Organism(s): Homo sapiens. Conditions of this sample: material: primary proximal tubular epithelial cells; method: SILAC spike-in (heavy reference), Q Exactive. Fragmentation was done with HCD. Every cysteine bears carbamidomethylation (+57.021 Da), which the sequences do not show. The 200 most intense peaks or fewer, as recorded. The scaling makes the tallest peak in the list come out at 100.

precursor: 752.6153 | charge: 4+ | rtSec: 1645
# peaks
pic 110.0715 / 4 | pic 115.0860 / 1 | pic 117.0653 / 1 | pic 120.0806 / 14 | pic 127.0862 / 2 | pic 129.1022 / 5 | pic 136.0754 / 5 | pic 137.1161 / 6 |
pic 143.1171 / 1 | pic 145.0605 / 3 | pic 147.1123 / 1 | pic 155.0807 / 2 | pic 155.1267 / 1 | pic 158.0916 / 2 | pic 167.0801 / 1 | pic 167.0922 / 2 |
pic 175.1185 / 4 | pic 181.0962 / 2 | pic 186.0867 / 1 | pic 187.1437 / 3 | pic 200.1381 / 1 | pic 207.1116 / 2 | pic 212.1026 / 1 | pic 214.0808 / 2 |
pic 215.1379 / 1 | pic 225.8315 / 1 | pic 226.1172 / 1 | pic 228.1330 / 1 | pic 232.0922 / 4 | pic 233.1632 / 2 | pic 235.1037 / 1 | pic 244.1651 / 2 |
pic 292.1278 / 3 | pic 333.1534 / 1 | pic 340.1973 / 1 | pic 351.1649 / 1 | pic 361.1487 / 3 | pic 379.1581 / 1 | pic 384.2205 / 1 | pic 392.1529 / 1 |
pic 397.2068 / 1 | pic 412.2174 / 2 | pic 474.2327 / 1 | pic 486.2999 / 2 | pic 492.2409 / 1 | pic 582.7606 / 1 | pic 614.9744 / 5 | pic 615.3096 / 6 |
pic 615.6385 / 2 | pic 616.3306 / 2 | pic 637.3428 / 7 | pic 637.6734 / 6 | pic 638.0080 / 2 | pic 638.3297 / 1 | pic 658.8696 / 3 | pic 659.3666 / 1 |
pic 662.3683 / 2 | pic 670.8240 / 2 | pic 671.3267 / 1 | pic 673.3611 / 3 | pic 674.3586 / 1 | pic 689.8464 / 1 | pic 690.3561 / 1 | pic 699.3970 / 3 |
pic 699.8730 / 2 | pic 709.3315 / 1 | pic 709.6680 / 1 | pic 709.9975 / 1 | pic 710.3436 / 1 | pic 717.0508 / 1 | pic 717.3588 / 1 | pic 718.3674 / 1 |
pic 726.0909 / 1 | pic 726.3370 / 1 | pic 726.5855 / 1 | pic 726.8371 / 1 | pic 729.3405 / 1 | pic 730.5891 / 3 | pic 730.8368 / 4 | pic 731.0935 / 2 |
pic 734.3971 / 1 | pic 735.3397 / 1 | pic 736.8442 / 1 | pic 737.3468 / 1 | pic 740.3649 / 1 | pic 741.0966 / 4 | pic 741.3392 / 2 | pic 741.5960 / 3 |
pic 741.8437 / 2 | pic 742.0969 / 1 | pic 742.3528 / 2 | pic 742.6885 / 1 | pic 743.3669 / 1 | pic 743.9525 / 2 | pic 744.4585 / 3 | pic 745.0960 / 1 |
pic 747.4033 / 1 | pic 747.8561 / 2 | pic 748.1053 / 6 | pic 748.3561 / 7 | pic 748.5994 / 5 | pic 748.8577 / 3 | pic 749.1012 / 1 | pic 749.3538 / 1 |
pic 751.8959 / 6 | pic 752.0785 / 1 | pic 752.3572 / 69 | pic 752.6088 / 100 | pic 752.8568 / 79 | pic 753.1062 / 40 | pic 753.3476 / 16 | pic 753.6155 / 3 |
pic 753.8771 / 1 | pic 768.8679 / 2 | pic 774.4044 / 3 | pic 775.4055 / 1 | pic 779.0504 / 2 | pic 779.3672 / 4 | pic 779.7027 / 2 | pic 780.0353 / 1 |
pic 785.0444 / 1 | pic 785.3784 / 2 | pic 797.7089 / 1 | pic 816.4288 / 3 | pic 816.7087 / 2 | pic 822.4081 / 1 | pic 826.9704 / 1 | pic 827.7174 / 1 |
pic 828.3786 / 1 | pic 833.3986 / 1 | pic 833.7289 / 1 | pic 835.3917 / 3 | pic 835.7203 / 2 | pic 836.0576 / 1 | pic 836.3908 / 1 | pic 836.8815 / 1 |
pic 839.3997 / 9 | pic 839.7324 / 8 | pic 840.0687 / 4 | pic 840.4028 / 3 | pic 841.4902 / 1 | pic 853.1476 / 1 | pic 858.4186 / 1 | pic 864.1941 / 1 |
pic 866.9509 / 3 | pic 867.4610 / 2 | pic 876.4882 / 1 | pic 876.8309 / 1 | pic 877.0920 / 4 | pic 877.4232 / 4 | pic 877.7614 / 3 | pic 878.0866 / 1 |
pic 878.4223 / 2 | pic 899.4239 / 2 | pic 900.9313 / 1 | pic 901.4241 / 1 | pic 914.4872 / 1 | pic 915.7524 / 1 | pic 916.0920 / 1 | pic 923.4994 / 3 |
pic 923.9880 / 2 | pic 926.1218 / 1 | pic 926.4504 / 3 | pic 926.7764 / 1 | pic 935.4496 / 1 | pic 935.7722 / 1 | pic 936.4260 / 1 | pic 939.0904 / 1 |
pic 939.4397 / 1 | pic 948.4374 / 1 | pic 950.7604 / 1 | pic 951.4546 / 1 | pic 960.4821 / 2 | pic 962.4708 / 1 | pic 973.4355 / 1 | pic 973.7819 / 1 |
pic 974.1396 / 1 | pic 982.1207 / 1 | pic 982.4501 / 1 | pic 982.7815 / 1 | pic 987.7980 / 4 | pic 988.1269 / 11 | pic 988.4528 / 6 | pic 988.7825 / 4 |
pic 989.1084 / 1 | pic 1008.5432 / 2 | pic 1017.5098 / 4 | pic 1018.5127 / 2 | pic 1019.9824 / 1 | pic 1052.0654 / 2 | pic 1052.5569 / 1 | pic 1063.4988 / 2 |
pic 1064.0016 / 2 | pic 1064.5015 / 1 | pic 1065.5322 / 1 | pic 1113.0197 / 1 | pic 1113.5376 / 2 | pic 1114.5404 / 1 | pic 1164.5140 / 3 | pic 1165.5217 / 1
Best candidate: SGSFLYQVSTHKQSESSHGWTGPSTGVR
Assignment confidence: very high
Modified residues: none | Elemental formula: C130H195N39O44 | Matched intensity: 51% | Cleavages seen: 18 of 27 | Protein match: Filaggrin (FLG, P20930) | Protein positions: 790-817 | Taxon: Homo sapiens | Neutral mass: 3006.432 Da
Assigned peaks: y1+ (175.12) | y6+ (616.33) | y7+ (673.36) | y8+ (774.40) | y9+ (960.48) | y10+ (1017.51) | y14++ (729.34) | y16++ (836.88) | y17++ (900.93) | y19++ (1019.98) | y20++ (1063.50) | y20+++ (709.33) | y21++ (1113.02) | y22+++ (785.04) | y23+++ (839.40) | y24+++ (877.09) | y25+++ (926.12) | y27+++ (974.14) | b2+ (145.06) | b3+ (232.09) | b4+ (379.16) | b5+ (492.24) | y1-NH3+ (158.09) | y16-NH3++ (828.38) | b3-H2O+ (214.08) | b4-H2O+ (361.15) | b5-H2O+ (474.23) | b9-H2O+ (951.45) | a2+ (117.07) | a4+ (351.16) | parent-H2O++++ (748.11) | parent-NH3++++ (748.36) | parent++++ (752.61) | internal GSF (292.13) | imm(H) (110.07) | imm(F) (120.08) | imm(Y) (136.08) | y7+ iso1 (674.36) | y20+++ iso1 (709.67) | y20+++ iso2 (710.00) | parent++++ iso1 (752.86) | parent++++ iso2 (753.11) | y8+ iso1 (775.41) | y22+++ iso1 (785.38) | y23+++ iso1 (839.73) | y23+++ iso2 (840.07) | y23+++ iso3 (840.40) | y24+++ iso1 (877.42) | y24+++ iso2 (877.76) | y25+++ iso1 (926.45) | y10+ iso1 (1018.51) | y20++ iso1 (1064.00) | y20++ iso2 (1064.50)